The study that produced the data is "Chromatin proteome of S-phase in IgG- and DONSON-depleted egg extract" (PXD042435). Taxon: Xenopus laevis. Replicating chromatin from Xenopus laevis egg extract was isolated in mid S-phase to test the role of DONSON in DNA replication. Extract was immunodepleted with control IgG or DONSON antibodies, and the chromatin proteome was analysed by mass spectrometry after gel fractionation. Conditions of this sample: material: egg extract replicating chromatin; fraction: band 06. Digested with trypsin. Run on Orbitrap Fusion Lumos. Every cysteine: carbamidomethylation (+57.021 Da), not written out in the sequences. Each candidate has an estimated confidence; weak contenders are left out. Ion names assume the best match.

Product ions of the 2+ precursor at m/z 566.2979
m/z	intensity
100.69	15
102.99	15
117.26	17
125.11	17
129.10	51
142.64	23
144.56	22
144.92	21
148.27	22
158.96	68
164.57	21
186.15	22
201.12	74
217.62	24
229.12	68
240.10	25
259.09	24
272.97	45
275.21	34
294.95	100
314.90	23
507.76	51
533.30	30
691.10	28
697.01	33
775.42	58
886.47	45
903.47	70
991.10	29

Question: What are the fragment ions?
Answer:
275.21 y2 +KK
775.42 y6
903.47 y7 +Q
229.12 b2 +VE
129.10 y1-H2O
886.47 y7-NH3
507.76 y8-H2O++
201.12 a2

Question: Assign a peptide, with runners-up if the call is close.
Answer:
* VEQLEEEKK, almost certain

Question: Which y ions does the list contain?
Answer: y2, y6 and y7.

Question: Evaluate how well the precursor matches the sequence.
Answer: That is an error of -0.6 ppm, since the calculated m/z is 566.2982.

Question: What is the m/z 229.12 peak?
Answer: The ion observed at m/z 229.12 is b2. It represents the first 2 residues (VE), charge 1+.